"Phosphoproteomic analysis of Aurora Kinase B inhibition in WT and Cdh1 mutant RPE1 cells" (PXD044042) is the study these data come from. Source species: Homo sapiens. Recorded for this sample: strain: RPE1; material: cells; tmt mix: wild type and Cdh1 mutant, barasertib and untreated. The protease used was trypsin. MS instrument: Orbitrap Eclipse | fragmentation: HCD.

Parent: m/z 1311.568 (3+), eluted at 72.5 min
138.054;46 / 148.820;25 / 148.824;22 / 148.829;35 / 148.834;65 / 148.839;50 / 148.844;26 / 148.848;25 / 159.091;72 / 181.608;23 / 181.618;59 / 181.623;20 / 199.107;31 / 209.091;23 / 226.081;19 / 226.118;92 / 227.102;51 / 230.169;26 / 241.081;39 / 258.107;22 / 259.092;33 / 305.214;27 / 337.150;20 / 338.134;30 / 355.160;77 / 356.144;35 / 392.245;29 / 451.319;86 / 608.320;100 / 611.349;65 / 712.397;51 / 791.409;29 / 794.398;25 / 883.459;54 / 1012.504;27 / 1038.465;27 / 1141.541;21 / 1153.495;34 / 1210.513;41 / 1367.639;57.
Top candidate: [+304.2071]-STDWEDDGWGAWEENEPQEPEEEGNTC[+57.0215]K[+304.2071] [probable, 90%]
Elemental formula: C155[13C]14H240N38[15N]4O64S; Calculated mass: 3931.6888 Da; Intensity explained: 71%; Backbone bonds with an ion: 13 of 27; Neutral mass: 3931.682 Da; Residues the ladder does not order: T2-D3, E5-D6, W9-E19, P20-E21, G24-N25
Assigned peaks:
138.054;46 (unassigned) / 148.820;25 (unassigned) / 148.824;22 (unassigned) / 148.829;35 (unassigned) / 148.834;65 (unassigned) / 148.839;50 (unassigned) / 148.844;26 (unassigned) / 148.848;25 (unassigned) / 159.091;72 (imm W) / 181.608;23 (unassigned) / 181.618;59 (unassigned) / 181.623;20 (unassigned) / 199.107;31 (int(EP-CO)) / 209.091;23 (int(EP-H2O)) / 226.081;19 (unassigned) / 226.118;92 (int(PQ)) / 227.102;51 (int(EP)) / 230.169;26 (unassigned) / 241.081;39 (int(EE-H2O)) / 258.107;22 (int(QE)) / 259.092;33 (int(EE)) / 305.214;27 (whole tag) / 337.150;20 (int(EPQ-H2O)) / 338.134;30 (int(EPE-H2O)) / 355.160;77 (int(EPQ)) / 356.144;35 (int(EPE)) / 392.245;29 (b1) / 451.319;86 (y1) / 608.320;100 (b3) / 611.349;65 (y2) / 712.397;51 (y3) / 791.409;29 (unassigned) / 794.398;25 (b4) / 883.459;54 (y5) / 1012.504;27 (y6) / 1038.465;27 (b6) / 1141.541;21 (y7) / 1153.495;34 (b7) / 1210.513;41 (b8) / 1367.639;57 (y9).